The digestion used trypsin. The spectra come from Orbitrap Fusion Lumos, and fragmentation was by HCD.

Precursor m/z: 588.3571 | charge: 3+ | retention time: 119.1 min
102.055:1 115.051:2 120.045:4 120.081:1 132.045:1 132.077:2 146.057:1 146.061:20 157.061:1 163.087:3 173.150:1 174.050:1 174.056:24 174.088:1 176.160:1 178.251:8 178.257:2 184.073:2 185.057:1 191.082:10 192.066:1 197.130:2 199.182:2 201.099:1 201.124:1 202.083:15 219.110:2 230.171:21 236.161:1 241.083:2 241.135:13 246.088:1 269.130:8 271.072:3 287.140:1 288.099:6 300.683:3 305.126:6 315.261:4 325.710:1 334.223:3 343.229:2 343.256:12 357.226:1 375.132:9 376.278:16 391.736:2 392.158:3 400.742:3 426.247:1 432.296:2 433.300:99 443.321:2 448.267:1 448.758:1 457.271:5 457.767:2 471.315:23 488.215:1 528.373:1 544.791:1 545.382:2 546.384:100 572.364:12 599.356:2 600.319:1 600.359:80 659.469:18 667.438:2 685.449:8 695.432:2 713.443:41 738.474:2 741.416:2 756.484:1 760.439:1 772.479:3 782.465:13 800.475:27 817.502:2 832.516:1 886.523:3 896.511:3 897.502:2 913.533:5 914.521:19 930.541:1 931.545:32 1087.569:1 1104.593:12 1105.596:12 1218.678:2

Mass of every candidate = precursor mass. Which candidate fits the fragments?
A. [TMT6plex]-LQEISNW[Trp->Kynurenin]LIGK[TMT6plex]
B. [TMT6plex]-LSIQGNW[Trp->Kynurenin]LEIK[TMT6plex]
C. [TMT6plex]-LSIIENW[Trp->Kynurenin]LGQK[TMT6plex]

Option A: [TMT6plex]-LQEISNW[Trp->Kynurenin]LIGK[TMT6plex]. In terms of matched b and y ions, the counts are 11 for A, 2 for B and 2 for C.

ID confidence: 90%
Fragment ions: imm. E = 102.055 | int(SN-CO) = 174.088 | int(SN-H2O) = 184.073 | int(IS) = 201.124 | int(SN) = 202.083 | intact tag = 230.171 | int(NW[Trp->Kynurenin]) = 305.126 | a1 = 315.261 | b1 = 343.256 | y1 = 376.278 | int(SNW[Trp->Kynurenin]) = 392.158 | y2 = 433.300 | a2 = 443.321 | b2 = 471.315 | y3-H2O = 528.373 | y3 = 546.384 | a3 = 572.364 | b3 = 600.359 | y4 = 659.469 | a4 = 685.449 | b4-H2O = 695.432 | b4 = 713.443 | a5 = 772.479 | b5-H2O = 782.465 | b5 = 800.475 | y5-NH3 = 832.516 | a6 = 886.523 | b6-H2O = 896.511 | b6 = 914.521 | b7-NH3 = 1087.569 | b7 = 1104.593 | b7 isotope = 1105.596